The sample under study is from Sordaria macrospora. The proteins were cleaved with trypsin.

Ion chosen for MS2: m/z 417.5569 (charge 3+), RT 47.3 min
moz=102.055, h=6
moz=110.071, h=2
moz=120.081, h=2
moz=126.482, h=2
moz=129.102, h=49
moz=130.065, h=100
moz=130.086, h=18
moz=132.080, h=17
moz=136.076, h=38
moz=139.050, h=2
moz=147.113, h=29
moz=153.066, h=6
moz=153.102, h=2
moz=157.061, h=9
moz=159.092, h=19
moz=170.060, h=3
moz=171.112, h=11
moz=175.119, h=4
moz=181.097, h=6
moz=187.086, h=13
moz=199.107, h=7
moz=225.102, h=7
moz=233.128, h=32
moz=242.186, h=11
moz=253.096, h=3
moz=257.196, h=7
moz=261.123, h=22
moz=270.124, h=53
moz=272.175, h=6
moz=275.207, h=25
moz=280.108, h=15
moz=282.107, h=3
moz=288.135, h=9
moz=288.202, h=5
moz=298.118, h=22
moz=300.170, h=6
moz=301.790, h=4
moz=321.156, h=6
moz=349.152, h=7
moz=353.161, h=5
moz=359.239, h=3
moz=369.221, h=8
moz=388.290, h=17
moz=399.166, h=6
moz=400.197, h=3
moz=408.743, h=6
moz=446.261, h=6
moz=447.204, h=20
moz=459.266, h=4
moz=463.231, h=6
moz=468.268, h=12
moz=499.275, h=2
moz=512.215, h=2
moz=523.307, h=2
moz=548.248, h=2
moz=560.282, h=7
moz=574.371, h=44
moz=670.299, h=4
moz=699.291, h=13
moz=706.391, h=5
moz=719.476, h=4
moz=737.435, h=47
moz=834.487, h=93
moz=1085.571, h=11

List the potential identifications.
EWTPYWLKK, secure

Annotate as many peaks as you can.
102.055  a1
129.102  y1-H2O
130.086  y1-NH3
136.076  imm Y
147.113  y1
159.092  imm W
171.112  int TP-CO
181.097  int TP-H2O
199.107  int TP
233.128  int PY-CO
242.186  int LK
257.196  y2-H2O
261.123  int PY
272.175  int WL-CO
275.207  y2
288.135  a2
298.118  b2-H2O
300.170  int WL
369.221  y5²⁺
388.290  y3
399.166  b3-H2O
447.204  int PYW
459.266  y7-H2O²⁺
463.231  int YWL
468.268  y7²⁺
548.248  int WTPY
560.282  int PYWL
574.371  y4
737.435  y5
834.487  y6

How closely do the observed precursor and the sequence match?
Theoretical m/z 417.5571; mass error -0.5 ppm.

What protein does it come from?
Calpain catalytic domain-containing protein (SMACR_04079, A0A8S8ZMG9), residues 439 to 447.